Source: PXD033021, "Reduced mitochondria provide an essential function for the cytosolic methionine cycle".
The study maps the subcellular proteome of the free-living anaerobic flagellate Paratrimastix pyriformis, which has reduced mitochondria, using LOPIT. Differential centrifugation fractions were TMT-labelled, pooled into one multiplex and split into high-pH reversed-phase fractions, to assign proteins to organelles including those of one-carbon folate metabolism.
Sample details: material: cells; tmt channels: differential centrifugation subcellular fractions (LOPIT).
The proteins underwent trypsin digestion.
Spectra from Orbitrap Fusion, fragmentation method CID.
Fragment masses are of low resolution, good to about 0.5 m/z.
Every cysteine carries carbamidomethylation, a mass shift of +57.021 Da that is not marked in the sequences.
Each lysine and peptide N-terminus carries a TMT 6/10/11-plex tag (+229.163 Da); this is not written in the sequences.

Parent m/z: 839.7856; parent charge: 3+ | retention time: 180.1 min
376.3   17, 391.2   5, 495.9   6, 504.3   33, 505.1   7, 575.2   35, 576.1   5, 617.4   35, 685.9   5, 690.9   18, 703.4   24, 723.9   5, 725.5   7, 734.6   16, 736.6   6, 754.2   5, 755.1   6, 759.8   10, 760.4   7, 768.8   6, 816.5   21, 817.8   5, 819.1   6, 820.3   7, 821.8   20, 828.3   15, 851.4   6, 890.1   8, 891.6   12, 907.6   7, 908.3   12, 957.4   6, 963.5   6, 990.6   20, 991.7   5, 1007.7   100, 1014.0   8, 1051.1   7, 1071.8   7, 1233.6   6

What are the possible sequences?
* FSLDQAVNEFSSFLQAQK (0.99)

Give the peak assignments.
b16++ 1007.7; y3+ 575.2; b9++ 617.4; y2+ 504.3; y4+ 703.4; y5+ 816.5; b7+ 990.6; b10++ 690.9; y1+ 376.3; b11++ 734.6; b14++ 908.3; b6+ 891.6; b5+ 820.3; b11-H2O++ 725.5; y6+ 963.5; b9+ 1233.6; b13++ 851.4; b12-H2O++ 768.8; y3+ isotope 576.1; b7+ isotope 991.7

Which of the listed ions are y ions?
y1, y2, y3, y4, y5 and y6.

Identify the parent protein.
Phospholipase carboxylesterase (PAPYR_3797, A0ABQ8ULL1), residues 939 to 956.

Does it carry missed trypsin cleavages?
No, none.